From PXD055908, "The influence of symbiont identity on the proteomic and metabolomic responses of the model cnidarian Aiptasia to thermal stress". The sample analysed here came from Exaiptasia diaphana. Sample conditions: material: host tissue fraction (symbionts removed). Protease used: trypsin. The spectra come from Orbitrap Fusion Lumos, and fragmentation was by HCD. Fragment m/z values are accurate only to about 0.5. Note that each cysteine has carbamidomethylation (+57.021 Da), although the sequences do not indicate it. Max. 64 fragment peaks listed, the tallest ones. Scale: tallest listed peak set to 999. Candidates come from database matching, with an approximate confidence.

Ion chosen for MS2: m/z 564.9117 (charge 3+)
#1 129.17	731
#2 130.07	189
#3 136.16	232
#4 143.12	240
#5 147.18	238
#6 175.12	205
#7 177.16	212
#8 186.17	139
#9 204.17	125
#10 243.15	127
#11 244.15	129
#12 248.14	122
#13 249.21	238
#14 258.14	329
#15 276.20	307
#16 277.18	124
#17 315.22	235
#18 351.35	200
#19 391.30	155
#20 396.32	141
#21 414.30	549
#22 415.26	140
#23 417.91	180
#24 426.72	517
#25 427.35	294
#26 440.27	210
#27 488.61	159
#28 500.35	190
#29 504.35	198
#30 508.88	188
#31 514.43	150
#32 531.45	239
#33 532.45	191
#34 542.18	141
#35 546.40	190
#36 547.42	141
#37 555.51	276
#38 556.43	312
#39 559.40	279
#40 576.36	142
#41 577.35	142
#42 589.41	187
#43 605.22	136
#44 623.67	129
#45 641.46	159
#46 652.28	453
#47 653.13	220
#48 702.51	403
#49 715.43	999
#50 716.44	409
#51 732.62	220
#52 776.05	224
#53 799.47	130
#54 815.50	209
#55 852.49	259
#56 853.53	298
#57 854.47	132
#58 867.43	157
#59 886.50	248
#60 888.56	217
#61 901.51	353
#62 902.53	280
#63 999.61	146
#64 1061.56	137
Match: AASCGGQCPYHLSER
Confidence in the match: 99%
Monoisotopic mass: 1691.7144 Da; Error: -0.7 ppm; Bond coverage: 9 of 14; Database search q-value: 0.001; Residues the ladder does not order: C4-G5, G6-Q7, P9-Y10, S13-E14
Assignments: 175.12 y1, 391.30 y3, 504.35 y4, 641.46 y5, 901.51 y7, 1061.56 y8, 531.45 y8^2, 623.67 y10^2, 732.62 y12^2, 776.05 y13^2, 143.12 b2, 136.16 immonium Y